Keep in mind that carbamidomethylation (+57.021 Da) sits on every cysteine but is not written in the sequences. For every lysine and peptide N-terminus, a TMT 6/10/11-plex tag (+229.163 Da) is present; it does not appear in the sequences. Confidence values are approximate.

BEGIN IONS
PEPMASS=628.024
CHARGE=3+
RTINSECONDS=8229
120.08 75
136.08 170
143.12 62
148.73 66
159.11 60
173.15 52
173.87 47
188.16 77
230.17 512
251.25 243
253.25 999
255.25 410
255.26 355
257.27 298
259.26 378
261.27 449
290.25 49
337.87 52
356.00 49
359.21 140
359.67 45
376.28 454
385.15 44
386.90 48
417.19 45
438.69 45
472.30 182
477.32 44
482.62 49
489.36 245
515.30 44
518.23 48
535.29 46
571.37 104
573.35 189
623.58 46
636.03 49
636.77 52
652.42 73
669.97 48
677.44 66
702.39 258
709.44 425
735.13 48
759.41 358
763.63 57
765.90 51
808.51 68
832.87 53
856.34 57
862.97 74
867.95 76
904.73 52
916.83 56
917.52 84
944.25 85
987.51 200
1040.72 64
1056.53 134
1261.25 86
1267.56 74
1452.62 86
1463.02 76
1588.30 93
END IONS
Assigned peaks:
* 136.08 = imm. Y
* 230.17 = intact tag
* 359.21 = b1
* 376.28 = y1
* 472.30 = b2
* 489.36 = y2
* 573.35 = b3
* 652.42 = y3
* 702.39 = b4
* 709.44 = y4
* 759.41 = b5
* 808.51 = y5
* 987.51 = b7
* 1056.53 = b8-18
Possible identities:
* EITEGLDSVGYIK [0.99]
Measured neutral mass: 1881.050 Da; Stretches of unproven order: L6-D7

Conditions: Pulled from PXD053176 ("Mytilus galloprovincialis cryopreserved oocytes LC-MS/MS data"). The origin of the sample is Mytilus galloprovincialis. Sample details: material: oocytes; multiplexed conditions: seawater control, DMSO 1.5 M, ethylene glycol 1.5 M, each cryoprotectant with flash freezing or monitored slow freezing; fraction: 4. Cleavage enzyme: trypsin. Measured on LTQ Orbitrap Elite.